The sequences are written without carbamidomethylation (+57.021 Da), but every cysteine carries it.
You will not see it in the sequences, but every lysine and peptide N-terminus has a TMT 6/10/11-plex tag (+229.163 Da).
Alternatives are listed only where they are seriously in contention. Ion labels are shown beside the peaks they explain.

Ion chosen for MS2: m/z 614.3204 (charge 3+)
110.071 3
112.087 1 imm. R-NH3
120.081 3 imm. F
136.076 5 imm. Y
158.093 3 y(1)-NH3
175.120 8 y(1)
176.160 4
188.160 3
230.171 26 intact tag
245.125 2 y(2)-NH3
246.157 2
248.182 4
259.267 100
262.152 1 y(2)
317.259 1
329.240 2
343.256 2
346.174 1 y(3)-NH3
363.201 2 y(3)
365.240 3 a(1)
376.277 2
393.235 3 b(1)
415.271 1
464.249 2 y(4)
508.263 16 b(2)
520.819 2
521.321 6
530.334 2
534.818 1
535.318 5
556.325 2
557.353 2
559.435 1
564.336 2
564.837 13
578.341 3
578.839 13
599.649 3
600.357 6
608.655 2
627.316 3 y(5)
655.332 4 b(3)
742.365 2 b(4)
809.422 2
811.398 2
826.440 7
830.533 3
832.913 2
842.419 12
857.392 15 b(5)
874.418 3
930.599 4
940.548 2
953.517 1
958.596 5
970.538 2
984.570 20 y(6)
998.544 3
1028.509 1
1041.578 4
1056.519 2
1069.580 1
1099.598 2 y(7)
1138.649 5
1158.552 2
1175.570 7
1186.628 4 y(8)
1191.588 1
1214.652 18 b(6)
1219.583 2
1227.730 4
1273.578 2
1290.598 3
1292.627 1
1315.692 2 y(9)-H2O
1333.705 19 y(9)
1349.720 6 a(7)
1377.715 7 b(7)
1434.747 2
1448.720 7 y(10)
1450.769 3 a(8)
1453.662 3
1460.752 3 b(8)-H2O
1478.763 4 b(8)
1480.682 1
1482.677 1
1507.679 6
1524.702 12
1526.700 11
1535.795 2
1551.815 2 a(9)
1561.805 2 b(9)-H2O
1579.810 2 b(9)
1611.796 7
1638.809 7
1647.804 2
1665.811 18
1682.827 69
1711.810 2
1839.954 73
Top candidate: YDFSDKYTTSR [0.99]
Theoretical neutral mass: 1839.9409 Da
Share of listed intensity explained: 29%
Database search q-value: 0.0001
Protein: L-cystine-binding protein TcyA (tcyA, P42199)
Observed mass: 1839.939 Da
Order taken from the database: none

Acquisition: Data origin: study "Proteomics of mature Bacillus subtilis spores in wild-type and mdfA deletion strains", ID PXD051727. The sample material stems from Bacillus subtilis PY79. The sample: strain: PY79; material: mature spores; extract: high pH reversed-phase peptide fraction; fraction: 4. Proteolysis was carried out with trypsin. The peptides were measured on Orbitrap Fusion.